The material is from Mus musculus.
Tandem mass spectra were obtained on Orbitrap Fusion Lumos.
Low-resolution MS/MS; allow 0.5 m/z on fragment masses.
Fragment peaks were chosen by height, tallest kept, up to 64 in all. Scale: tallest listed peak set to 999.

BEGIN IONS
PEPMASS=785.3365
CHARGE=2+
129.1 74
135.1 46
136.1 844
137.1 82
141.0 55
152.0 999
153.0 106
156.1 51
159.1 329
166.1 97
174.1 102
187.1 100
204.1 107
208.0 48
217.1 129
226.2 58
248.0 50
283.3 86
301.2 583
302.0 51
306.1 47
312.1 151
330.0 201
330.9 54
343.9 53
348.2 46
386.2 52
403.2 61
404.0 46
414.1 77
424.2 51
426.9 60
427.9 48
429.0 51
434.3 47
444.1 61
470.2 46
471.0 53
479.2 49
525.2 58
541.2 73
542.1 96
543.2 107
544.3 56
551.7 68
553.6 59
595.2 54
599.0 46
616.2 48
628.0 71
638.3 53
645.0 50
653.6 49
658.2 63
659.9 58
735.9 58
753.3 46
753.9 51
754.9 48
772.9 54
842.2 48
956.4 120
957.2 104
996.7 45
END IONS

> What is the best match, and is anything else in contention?
SVSEINS[+79.9663]DDELPGK
Est. probability: 90%
Lower-ranked matches: none close

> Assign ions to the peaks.
129.1 y1-H2O, 159.1 a2, 187.1 b2, 204.1 y2, 283.3 y3-H2O, 301.2 y3, 403.2 b4, 414.1 y4, 525.2 y5-H2O, 543.2 y5, 658.2 y6, 842.2 y8-H3PO4, 956.4 y9-H3PO4

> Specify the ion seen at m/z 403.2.
m/z 403.2 is due to b4, that is, the first 4 residues (SVSE), charge 1+.

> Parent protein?
TATA element modulatory factor (Tmf1, B9EKI3), residues 334 to 347.

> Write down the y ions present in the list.
y2, y3, y4, y5 and y6.